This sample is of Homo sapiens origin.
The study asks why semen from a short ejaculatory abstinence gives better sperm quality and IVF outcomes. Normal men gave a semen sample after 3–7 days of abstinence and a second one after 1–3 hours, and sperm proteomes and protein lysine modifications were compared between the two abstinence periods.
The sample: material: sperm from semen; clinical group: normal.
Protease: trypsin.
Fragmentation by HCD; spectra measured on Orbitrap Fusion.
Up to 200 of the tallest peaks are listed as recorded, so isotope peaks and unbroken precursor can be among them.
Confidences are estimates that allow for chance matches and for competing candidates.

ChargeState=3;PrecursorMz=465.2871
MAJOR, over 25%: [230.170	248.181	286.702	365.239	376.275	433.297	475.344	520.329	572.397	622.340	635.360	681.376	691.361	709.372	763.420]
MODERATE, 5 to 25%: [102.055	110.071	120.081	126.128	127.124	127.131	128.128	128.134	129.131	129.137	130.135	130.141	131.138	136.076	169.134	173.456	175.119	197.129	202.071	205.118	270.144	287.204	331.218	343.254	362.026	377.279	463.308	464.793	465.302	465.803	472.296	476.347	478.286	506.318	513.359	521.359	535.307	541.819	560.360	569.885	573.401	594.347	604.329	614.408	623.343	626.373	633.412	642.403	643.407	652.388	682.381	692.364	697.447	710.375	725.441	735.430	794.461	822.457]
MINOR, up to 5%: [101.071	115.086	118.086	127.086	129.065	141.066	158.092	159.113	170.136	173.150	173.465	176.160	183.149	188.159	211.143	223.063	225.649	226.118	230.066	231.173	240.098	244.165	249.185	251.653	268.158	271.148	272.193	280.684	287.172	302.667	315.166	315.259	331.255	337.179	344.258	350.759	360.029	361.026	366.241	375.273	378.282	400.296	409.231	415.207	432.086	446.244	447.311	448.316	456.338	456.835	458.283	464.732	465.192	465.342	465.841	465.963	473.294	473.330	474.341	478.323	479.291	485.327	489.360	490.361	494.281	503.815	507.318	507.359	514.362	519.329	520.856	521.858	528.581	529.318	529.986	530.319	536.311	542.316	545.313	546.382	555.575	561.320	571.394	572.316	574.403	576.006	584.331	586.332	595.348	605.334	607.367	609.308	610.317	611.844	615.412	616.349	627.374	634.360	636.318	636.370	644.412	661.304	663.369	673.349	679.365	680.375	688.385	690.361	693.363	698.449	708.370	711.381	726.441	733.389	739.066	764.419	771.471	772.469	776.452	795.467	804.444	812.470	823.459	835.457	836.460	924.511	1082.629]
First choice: [+229.1629]-TFGSSLPVK[+229.1629] 0.99
Modified residues: a TMT 6/10/11-plex tag on the N-terminus and a TMT 6/10/11-plex tag on K9
Elemental formula: C59[13C]8H110N12[15N]2O17
Theoretical neutral mass: 1392.8382 Da
Error: +0.9 ppm
Matched intensity: 53%
Bonds covered: 8 of 8
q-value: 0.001
Observed mass: 1392.839 Da
Assignments:
120.081	imm(F)
126.128	tag reporter
127.124	tag reporter
127.131	tag reporter
128.128	tag reporter
128.134	tag reporter
129.131	tag reporter
129.137	tag reporter
130.135	tag reporter
130.141	tag reporter
131.138	tag reporter
169.134	int. PV-CO
170.136	int. PV-CO iso1
183.149	int. LP-CO
197.129	int. PV
211.143	int. LP
230.170	cleaved tag
231.173	cleaved tag iso1
286.702	y3++
287.204	y3++ iso1
331.218	b1
376.275	y1
377.279	y1 iso1
378.282	y1 iso2
475.344	y2
476.347	y2 iso1
478.286	b2
479.291	b2 iso1
535.307	b3
536.311	b3 iso1
572.397	y3
573.401	y3 iso1
574.403	y3 iso2
594.347	a4
595.348	a4 iso1
604.329	b4-H2O
605.334	b4-H2O iso1
622.340	b4
623.343	b4 iso1
681.376	a5
682.381	a5 iso1
691.361	b5-H2O
692.364	b5-H2O iso1
693.363	b5-H2O iso2
709.372	b5
710.375	b5 iso1
711.381	b5 iso2
794.461	a6
795.467	a6 iso1
804.444	b6-H2O
822.457	b6
823.459	b6 iso1